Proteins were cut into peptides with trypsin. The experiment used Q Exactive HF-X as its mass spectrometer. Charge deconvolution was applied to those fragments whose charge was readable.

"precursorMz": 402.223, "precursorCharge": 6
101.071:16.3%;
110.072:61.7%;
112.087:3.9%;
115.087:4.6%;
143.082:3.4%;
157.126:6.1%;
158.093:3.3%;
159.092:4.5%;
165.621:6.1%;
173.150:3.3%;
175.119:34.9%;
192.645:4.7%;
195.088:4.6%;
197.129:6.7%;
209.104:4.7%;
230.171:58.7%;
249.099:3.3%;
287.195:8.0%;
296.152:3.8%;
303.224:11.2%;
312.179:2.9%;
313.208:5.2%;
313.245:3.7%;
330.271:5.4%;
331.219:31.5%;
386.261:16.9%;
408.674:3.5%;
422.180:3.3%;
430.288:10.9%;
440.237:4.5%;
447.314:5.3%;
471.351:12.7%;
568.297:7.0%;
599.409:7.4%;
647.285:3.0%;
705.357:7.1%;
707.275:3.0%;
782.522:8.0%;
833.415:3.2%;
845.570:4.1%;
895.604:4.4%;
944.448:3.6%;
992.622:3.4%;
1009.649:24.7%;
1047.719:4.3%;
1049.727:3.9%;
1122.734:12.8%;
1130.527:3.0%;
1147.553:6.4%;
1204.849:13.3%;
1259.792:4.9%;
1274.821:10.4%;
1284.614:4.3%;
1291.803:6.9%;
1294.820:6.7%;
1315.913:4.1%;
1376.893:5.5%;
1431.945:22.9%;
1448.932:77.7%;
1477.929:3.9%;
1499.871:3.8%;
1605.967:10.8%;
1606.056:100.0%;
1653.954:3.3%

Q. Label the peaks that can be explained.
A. 175.119 y1, 312.179 y2, 440.237 y3, 568.297 y4, 705.357 y5, 833.415 y6, 1147.553 y8, 1284.614 y9, 471.351 b2, 599.409 b3, 158.093 y1-NH3, 944.448 y7-NH3, 1130.527 y8-NH3, 101.071 Q immonium, 110.072 H immonium, 112.087 R-NH3 immonium, 159.092 W immonium, 230.171 tag ion

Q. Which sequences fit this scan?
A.
#1 LK(+229.16)QLQAAAAHWQQHQQHR (almost certain, 99%)

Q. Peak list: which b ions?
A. b2 and b3.

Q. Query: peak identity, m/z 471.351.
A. m/z: 471.351 | Ion: b2 | Description: the first 2 residues (LK), charge 1+

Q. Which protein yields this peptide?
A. YLP motif-containing protein 1 (YLPM1, P49750), residues 380 to 397.

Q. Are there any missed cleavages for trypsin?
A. 1 left uncut: after K2.